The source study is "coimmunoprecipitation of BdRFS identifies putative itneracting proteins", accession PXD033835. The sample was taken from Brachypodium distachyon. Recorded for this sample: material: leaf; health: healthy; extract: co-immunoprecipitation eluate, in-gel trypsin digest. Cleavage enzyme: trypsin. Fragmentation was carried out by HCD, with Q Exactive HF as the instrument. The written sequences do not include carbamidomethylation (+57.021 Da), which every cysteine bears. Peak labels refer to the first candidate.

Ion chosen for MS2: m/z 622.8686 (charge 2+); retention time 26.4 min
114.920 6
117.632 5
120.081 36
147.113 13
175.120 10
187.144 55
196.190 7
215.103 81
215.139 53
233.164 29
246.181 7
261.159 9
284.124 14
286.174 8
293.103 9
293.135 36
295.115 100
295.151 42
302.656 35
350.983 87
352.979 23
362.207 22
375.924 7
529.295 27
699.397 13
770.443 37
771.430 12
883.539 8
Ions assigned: y1 = 147.113 | y2 = 246.181 | y5 = 529.295 | y7 = 699.397 | y8 = 770.443 | b2 = 215.139 | b3 = 362.207 | a2 = 187.144 | internal-PAD = 284.124 | imm(F) = 120.081
Hits: {"TLFIAGLPADVK": "99%"}
Modified residues: none | Molecular formula: C59H97N13O16 | Calculated monoisotopic mass: 1243.7176 Da | Share of listed intensity explained: 35% | Cleavages seen: 7 of 11 | Protein: RRM domain-containing protein (LOC100834562, A0A0Q3H301) | Position in protein: 67-78 | Taxon: Brachypodium distachyon | Neutral mass: 1243.723 Da | Order not fixed by the main ion series: T1-L2, G6-L7, P8-D10